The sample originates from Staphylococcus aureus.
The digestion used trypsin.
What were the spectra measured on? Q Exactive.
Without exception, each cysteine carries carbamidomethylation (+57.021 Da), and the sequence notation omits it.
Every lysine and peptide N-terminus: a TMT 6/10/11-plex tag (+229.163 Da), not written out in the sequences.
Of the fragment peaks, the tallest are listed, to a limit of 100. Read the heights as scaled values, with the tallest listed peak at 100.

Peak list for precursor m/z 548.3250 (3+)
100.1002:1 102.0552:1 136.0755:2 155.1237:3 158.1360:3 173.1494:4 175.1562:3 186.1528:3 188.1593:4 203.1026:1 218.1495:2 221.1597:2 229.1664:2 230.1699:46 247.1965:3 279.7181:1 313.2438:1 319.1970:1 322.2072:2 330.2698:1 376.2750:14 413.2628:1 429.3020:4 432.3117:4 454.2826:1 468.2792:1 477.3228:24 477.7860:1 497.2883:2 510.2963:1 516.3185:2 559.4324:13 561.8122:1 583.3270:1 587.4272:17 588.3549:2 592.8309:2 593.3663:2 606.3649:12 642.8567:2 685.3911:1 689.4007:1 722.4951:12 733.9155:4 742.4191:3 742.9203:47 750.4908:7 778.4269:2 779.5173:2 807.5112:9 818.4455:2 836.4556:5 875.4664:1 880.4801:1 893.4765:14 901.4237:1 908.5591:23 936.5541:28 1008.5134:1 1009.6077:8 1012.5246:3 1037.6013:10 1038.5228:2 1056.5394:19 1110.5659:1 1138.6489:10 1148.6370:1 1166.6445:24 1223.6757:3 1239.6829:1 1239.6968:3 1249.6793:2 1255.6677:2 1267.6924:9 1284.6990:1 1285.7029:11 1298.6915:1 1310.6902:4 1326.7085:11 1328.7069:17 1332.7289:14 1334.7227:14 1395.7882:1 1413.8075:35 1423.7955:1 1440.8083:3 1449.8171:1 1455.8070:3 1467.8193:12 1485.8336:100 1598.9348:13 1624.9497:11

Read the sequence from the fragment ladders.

The neutral mass calculated from the precursor m/z 548.3250 and charge 3+ is 1641.953 Da.

Stepping through the y ions from the C-terminus, beginning from water plus a proton (19.018):
y1 376.2750: +357.2572 = K(+229.16)
y2 477.3228: +101.0478 = T
y3 606.3649: +129.0421 = E
y5 836.4556: +230.0907 = possibly E + T, or M + V (order not shown)
y6 893.4765: +57.0209 = G
y7 1056.5394: +163.0629 = Y
How far from the last y ion to MH+? 586.42 = K(+229.16) with the terminal +229.16

Reading from the N-terminal end, the b series starts at a proton (1.007):
b1 587.4272: +586.4199 = K(+229.16) with the terminal +229.16
b2 750.4908: +163.0636 = Y
b3 807.5112: +57.0204 = G
b4 936.5541: +129.0429 = E
b5 1037.6013: +101.0472 = T
b6 1166.6445: +129.0432 = E
b7 1267.6924: +101.0479 = T
The whole peptide (MH+ - H2O) lies 357.26 above the last b ion, matching K(+229.16)

For the matched peptide, KYGETETK, the calculated mass is 1641.955 Da.

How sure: 0.99
Ions assigned:
mz,ion
376.2750,y1
477.3228,y2
606.3649,y3
836.4556,y5
893.4765,y6
1056.5394,y7
587.4272,b1
750.4908,b2
807.5112,b3
936.5541,b4
1037.6013,b5
1166.6445,b6
1267.6924,b7
588.3549,y3-H2O
689.4007,y4-H2O
818.4455,y5-H2O
875.4664,y6-H2O
1038.5228,y7-H2O
510.2963,b5-H2O(2+)
1148.6370,b6-H2O
1249.6793,b7-H2O
559.4324,a1
722.4951,a2
779.5173,a3
908.5591,a4
1009.6077,a5
1138.6489,a6
1239.6968,a7
102.0552,imm. E
136.0755,imm. Y
230.1699,cleaved tag